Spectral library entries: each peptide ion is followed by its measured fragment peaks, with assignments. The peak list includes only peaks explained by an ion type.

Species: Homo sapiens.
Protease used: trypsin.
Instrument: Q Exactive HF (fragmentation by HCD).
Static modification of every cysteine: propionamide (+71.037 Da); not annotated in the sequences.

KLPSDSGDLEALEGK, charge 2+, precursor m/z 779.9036
[
129.103;1.00 y1-H2O
130.086;0.05 y1-NH3
147.113;0.14 y1
185.093;0.09 int. PS
186.124;0.07 y2-H2O
204.135;0.21 y2
242.187;0.13 b2
300.119;0.06 int. PSD
315.167;0.08 y3-H2O
333.180;0.09 y3
446.263;0.06 y4
517.298;0.07 y5
559.202;0.06 int. PSDSGD
650.308;0.07 y13-H2O²⁺
659.313;0.93 y13²⁺
715.861;0.10 y14²⁺
759.434;0.09 y7
931.471;0.09 y9
1018.503;0.16 y10
1113.545;0.08 b11
1133.531;0.16 y11
1220.565;0.20 y12
1299.614;0.06 y13-H2O
1317.621;0.73 y13
]
Match probability: 0.99

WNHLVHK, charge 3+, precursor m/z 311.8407
[
72.081;0.45 immonium V
74.061;0.15 y1²⁺
84.081;0.93 immonium K-NH3
86.097;1.00 immonium L/I
87.056;0.07 immonium N
101.108;0.07 immonium K
110.072;0.82 immonium H
129.102;0.75 y1-H2O
130.086;0.30 y1-NH3
147.113;0.42 y1
159.092;0.32 immonium W
266.162;0.11 y2-H2O
284.173;0.14 y2
306.164;0.15 precursor-NH3³⁺
317.196;0.07 y5²⁺
350.219;0.06 int. HLV
365.706;0.10 y6-NH3²⁺
374.216;0.08 y6²⁺
383.241;0.05 y3
421.162;0.07 b3-NH3
464.263;0.09 int. NHLV
496.326;0.06 y4
]
Match probability: 0.99

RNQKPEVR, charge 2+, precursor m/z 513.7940
[
84.045;0.03 immonium E-H2O
84.081;0.07 immonium K-NH3
112.087;0.06 immonium R-NH3
157.109;0.14 y1-H2O
158.092;0.02 y1-NH3
175.119;0.33 y1
254.123;0.03 b2-NH3
257.160;0.03 y2-NH3
271.152;0.03 b2
274.188;1.00 y2
399.209;0.03 b3
426.735;0.03 b7²⁺
500.286;0.06 y4
504.786;0.05 precursor-H2O²⁺
505.283;0.86 precursor-NH3²⁺
527.306;0.07 b4
628.366;0.03 y5
725.408;0.13 a6
736.370;0.09 b6-NH3
753.400;0.73 b6
756.432;0.03 y6
824.471;0.07 a7
852.466;0.10 b7
870.484;0.12 y7
]
Match probability: 0.99

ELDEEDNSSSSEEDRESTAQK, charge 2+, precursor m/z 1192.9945
[
245.078;0.07 int. DE
257.159;0.05 y2-H2O
258.143;0.05 y2-NH3
275.172;0.07 y2
340.149;0.05 b3-H2O
346.210;0.07 y3
356.107;0.04 int. DEE-H2O
374.117;0.05 int. DEE
447.252;0.04 y4
469.189;0.04 b4-H2O
534.287;0.08 y5
731.267;0.06 b6
819.433;0.18 y7
827.862;0.24 y15²⁺
885.378;0.07 y16²⁺
914.322;0.05 b8-H2O
932.356;0.04 b8
934.457;0.10 y8
949.893;0.07 y17²⁺
1005.402;0.06 y18-H2O²⁺
1014.420;0.26 y18²⁺
1063.501;0.11 y9
1071.933;0.18 y19²⁺
1128.464;0.08 y20²⁺
1174.541;0.07 y10-H2O
1183.996;1.00 precursor-H2O²⁺
1279.574;0.10 y11
1366.597;0.11 y12
1436.602;0.04 y13-NH3
1453.641;0.16 y13
1540.671;0.13 y14
1654.713;0.18 y15
1752.689;0.04 y16-NH3
1769.735;0.11 y16
1851.676;0.04 b16
1898.753;0.04 y17
2039.783;0.04 b18
2092.769;0.05 b19-H2O
2110.844;0.09 b19
]
Match probability: 0.99